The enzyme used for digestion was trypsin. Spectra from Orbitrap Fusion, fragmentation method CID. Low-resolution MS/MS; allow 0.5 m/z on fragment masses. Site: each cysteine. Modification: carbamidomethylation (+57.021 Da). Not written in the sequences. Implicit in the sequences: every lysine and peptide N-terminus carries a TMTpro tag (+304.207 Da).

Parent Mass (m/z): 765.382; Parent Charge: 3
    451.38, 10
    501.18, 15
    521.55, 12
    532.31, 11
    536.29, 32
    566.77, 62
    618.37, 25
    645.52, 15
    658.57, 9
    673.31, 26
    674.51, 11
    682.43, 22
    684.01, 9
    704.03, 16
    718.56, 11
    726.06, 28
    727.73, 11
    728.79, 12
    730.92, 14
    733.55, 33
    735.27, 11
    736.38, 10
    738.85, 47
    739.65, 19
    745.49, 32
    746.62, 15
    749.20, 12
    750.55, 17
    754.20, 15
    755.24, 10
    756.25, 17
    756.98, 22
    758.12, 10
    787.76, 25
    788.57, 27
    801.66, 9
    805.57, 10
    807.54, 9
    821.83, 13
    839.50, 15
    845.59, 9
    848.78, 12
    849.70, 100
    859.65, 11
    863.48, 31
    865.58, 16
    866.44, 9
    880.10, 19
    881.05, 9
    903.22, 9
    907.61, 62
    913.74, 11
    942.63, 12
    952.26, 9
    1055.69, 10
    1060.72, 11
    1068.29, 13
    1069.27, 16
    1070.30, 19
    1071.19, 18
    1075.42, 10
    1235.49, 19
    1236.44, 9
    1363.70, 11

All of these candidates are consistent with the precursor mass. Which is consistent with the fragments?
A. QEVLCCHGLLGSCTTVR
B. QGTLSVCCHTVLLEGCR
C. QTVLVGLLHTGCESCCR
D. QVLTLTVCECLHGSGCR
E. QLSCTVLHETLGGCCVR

(D)

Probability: 99%
Ions assigned: {"b2": 532.31, "y5": 536.29, "y10++": 618.37, "b3": 645.52, "y6": 673.31, "y12++ or a4": 718.56, "b5": 859.65, "b12++": 880.10, "b6-H2O": 942.63, "b14++": 952.26, "b16++": 1060.72, "y9": 1075.42, "y10": 1235.49, "y10 isotope": 1236.44}